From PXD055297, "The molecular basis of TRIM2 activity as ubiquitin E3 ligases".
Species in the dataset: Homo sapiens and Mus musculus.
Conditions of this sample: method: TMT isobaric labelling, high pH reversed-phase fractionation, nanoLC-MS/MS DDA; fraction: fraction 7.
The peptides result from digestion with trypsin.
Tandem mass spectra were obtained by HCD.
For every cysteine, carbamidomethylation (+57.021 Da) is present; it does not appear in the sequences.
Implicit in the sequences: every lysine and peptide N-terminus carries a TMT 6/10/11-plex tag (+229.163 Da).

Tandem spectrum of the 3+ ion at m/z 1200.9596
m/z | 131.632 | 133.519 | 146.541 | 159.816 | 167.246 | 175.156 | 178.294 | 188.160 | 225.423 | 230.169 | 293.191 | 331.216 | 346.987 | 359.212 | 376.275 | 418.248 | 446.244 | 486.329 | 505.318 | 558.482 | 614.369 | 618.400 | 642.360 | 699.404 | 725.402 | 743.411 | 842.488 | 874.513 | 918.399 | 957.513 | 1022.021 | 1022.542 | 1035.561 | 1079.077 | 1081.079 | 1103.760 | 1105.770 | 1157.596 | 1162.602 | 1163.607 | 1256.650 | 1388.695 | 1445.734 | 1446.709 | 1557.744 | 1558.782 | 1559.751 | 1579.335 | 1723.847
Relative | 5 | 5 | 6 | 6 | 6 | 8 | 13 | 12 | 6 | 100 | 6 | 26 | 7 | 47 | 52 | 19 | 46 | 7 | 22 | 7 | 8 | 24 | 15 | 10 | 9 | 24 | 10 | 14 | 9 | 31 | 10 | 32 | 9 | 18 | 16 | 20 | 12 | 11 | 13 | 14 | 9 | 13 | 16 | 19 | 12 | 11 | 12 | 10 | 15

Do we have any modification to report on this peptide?
None.

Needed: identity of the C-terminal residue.
Lysine, written K.

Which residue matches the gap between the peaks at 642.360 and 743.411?
Gap: 101.051 | Match: threonine (T) | Residue mass: 101.048

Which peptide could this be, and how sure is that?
{"ESPVTVDAEVADDKQLGPEGACQQLEK": "99%"}

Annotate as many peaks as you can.
376.275 is y1; 505.318 is y2; 618.400 is y3; 874.513 is y5; 1162.602 is y8; 1388.695 is y10; 1445.734 is y11; 1558.782 is y12; 359.212 is b1; 446.244 is b2; 642.360 is b4; 743.411 is b5; 842.488 is b6; 957.513 is b7; 1157.596 is b9; 1256.650 is b10; 1557.744 is b13; 1022.021 is b15++; 725.402 is b5-H2O; 331.216 is a1; 418.248 is a2; 614.369 is a4; 230.169 is tag ion; 1163.607 is y8 isotope

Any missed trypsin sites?
Missed cleavages: 1; C-terminal to K14.

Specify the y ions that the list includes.
y1, y2, y3, y5, y8, y10, y11 and y12.

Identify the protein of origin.
TP53-binding protein 1 (Tp53bp1, P70399, Mus musculus), residues 850 to 876; it is shared, with other genes numbering 1.